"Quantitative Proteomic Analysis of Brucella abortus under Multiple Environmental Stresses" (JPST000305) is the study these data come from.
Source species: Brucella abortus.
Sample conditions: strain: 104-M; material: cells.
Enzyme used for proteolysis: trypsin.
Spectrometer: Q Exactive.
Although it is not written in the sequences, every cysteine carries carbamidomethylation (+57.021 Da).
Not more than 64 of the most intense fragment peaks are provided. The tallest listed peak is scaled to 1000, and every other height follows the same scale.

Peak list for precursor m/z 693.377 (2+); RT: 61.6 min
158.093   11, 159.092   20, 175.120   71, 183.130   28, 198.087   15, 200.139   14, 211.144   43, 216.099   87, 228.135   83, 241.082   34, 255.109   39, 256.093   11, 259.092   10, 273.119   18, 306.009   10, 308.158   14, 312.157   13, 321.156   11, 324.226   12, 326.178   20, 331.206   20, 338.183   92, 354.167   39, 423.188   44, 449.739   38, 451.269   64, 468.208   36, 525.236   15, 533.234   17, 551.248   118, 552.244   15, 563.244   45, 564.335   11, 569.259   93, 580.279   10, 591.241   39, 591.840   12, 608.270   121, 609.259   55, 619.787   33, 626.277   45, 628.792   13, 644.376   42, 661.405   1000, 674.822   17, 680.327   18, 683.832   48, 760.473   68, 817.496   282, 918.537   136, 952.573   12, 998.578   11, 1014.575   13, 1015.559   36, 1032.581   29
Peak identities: 158.093: y1-NH3+ | 175.120: y1+ | 198.087: int NT-H2O | 200.139: int LN-CO | 211.144: int PI | 216.099: int NT | 228.135: int LN | 241.082: b2+ | 255.109: int NTG-H2O | 273.119: int NTG | 321.156: y2-NH3+ | 324.226: int PII | 338.183: y2+ | 354.167: b3+ | 451.269: y3+ | 468.208: b4+ | 551.248: b5-H2O+ | 564.335: y10-H2O++ | 569.259: b5+ | 608.270: b6-H2O+ | 609.259: b6-NH3+ | 626.277: b6+ | 644.376: y5-NH3+ | 661.405: y5+ | 760.473: y6+ | 817.496: y7+ | 918.537: y8+ | 1014.575: y9-H2O+ | 1015.559: y9-NH3+ | 1032.581: y9+
Peptide candidates: {"[-17.0265]-QELNTGVPIIYR": "99%"}
Mods: cyclisation to pyroglutamate on the N-terminus
Intensity explained: 84%
Bonds covered: 9 of 11
Residues whose order the peaks leave open: Q1-E2, P8-I9